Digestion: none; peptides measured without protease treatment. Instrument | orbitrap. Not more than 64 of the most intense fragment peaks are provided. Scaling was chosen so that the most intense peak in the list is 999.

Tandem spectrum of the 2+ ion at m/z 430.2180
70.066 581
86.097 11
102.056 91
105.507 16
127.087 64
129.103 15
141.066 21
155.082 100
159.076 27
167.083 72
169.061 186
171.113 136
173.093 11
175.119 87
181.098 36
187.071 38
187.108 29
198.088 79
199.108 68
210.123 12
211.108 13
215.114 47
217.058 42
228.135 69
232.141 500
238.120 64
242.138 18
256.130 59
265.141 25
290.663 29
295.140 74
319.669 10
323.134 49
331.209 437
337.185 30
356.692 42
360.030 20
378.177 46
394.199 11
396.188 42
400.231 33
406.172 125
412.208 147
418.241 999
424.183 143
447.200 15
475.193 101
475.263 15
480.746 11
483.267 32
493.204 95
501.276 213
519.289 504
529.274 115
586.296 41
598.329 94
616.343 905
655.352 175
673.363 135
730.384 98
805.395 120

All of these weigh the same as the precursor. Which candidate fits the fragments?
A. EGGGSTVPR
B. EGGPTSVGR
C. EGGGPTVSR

The answer is B, EGGPTSVGR. b and y ions matched to peaks: 6 for A, 10 for B and 6 for C.

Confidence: near certain, 99%
Assignments: 70.066 = immonium P, 102.056 = a1, 127.087 = int. GP-CO, 155.082 = int. GP, 159.076 = a2, 169.061 = b2-H2O, 171.113 = int. PT-CO, 175.119 = y1, 181.098 = int. PT-H2O, 187.071 = b2, 187.108 = int. SV, 199.108 = int. PT, 215.114 = y2-NH3, 232.141 = y2, 238.120 = int. GPT-H2O, 256.130 = int. GPT, 323.134 = b4-H2O, 331.209 = y3, 337.185 = y7++, 356.692 = y8-H2O++, 400.231 = y4-H2O, 418.241 = y4, 424.183 = b5-H2O, 501.276 = y5-H2O, 519.289 = y5, 598.329 = y6-H2O, 616.343 = y6, 655.352 = y7-H2O, 673.363 = y7, 730.384 = y8